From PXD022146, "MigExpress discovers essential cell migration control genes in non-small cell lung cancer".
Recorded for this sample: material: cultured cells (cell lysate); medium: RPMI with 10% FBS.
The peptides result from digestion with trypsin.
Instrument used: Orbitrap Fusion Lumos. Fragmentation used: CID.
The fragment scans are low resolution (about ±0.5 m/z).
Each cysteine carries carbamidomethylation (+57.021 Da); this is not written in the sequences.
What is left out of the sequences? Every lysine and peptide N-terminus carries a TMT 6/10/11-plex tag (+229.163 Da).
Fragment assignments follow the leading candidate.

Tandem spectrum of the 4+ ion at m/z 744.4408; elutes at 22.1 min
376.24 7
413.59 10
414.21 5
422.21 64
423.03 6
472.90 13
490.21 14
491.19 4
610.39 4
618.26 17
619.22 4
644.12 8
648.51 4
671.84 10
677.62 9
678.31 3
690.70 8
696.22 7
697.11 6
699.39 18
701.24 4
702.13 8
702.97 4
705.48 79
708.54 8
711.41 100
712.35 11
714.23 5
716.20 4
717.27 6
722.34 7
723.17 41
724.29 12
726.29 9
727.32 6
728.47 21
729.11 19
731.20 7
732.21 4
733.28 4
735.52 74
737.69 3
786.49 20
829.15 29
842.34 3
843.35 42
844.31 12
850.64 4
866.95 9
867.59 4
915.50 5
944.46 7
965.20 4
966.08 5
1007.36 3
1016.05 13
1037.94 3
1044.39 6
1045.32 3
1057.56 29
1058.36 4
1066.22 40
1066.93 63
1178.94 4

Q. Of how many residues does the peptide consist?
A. A total of 18 residues.

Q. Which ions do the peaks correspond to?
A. 376.24: y_1+; 422.21: y_5++; 472.90: y_6++; 490.21: y_2+; 491.19: y_2+ M+1; 618.26: y_3+; 619.22: y_3+ M+1; 644.12: b_11+++; 711.41: b_13+++; 723.17: y_11++; 786.49: b_15+++; 843.35: y_5+; 844.31: y_5+ M+1; 850.64: b_9++; 944.46: y_6+; 1016.05: b_12++; 1057.56: b_13-H2O++; 1066.93: b_13++

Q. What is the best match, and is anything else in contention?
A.
1. LKEKDEVAVETTTPQQNK (prob. 0.99)

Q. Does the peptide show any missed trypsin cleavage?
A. 2: after K2 and K4.